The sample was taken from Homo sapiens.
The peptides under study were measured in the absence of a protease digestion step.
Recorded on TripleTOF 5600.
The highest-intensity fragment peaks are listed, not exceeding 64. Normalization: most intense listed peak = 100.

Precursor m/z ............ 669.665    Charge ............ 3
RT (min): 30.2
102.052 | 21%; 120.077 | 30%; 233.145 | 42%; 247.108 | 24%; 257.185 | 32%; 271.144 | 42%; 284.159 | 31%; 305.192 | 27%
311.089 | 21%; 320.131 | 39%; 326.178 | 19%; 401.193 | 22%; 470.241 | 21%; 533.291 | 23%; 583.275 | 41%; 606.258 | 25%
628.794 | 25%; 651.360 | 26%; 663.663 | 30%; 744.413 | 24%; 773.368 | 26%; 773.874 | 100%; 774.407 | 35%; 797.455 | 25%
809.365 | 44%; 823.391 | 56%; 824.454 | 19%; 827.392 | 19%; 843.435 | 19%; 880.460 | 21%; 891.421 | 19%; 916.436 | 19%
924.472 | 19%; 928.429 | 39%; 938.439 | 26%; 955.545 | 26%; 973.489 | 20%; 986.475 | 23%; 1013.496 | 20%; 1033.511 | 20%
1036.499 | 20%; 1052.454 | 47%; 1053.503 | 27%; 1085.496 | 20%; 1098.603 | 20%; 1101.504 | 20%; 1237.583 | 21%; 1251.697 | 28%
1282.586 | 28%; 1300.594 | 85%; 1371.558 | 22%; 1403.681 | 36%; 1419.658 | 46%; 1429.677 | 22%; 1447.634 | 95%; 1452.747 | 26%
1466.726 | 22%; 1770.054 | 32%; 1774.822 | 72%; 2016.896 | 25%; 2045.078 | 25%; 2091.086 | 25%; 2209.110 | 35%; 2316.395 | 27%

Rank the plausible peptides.
NCNAIRHFENTFVVETL
Reliability: 99%

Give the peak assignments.
233.145	y2
809.365	b7
1085.496	b9
1300.594	b11
1447.634	b12
773.874	b13^2
823.391	b14^2
1774.822	b15
938.439	b16^2
1033.511	y9-18
1282.586	b11-18
1429.677	b12-18
1419.658	a12
663.663	precursor-18^3
102.052	immonium E

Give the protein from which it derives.
Integral membrane protein 2C (ITM2C, Q9NQX7), residues 246 to 262.

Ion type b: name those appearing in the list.
b7, b9, b11, b12, b13, b14, b15 and b16.